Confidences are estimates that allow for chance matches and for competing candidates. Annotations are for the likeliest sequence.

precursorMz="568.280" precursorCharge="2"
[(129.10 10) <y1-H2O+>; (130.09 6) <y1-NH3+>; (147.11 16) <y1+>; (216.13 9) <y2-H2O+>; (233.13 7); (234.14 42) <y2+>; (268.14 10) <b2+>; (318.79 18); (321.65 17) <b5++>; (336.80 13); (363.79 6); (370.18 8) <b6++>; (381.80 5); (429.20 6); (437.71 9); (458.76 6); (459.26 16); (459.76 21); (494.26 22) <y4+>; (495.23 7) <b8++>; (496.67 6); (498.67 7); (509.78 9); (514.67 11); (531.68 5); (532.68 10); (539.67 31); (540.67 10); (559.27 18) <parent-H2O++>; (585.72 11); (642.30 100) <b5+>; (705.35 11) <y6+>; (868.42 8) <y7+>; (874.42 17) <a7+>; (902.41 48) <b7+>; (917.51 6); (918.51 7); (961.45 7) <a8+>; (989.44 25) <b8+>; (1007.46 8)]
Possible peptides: {"(pyro)-QRYPNPYSK": 0.99}
PTMs: cyclisation to pyroglutamate on the N-terminus
Bonds covered: 6 of 8
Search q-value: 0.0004
Species: Homo sapiens
Measured neutral mass: 1134.545 Da
Residues whose order the peaks leave open: Q1-R2, P4-N5

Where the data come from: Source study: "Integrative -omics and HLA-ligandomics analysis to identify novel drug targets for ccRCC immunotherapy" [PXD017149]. Sample organism: Homo sapiens. No protease step here; the peptides were measured undigested. Fragmentation by HCD; spectra measured on LTQ Orbitrap.